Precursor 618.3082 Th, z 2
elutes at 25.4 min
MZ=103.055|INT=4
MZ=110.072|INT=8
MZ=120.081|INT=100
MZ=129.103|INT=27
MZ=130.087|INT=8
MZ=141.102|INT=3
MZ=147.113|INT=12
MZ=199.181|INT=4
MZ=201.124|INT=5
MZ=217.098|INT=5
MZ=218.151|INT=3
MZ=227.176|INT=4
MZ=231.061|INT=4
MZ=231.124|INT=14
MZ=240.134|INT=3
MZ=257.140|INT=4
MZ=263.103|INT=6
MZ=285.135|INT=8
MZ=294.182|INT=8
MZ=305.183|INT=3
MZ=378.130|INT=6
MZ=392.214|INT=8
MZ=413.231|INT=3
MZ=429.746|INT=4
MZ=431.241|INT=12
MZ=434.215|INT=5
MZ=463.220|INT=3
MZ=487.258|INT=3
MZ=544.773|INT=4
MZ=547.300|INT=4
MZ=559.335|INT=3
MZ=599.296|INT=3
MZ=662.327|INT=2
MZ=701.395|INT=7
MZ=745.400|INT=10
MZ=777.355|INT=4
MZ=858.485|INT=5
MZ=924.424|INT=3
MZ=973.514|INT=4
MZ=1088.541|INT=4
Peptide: FN[+0.9840]DLGEKHFK - near certain
Modified residues: deamidation on N2; Elemental formula: C57H82N14O17; Theoretical neutral mass: 1234.5982 Da; Backbone bonds with an ion: 8 of 9; Organism: Equus caballus; Order not fixed by the main ion series: G5-E6
Annotated peaks:
mz,ion
120.08,immonium F
129.10,y1-18
147.11,y1
431.24,y3
745.40,y6
294.18,y2
285.14,HF internal
110.07,immonium H
130.09,y1-17
378.13,b3
263.10,b2
858.49,y7
1088.54,y9
429.75,y7^2+
544.77,y9^2+
231.06,N[+0.9840]D internal
257.14,HF-28 internal
973.51,y8
559.34,y4
487.26,y8^2+
413.23,y3-18
924.42,b8-18

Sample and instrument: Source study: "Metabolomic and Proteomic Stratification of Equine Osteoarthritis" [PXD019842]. The analysed material came from Equus caballus. The proteins had been digested by trypsin. What were the spectra measured on? Q Exactive.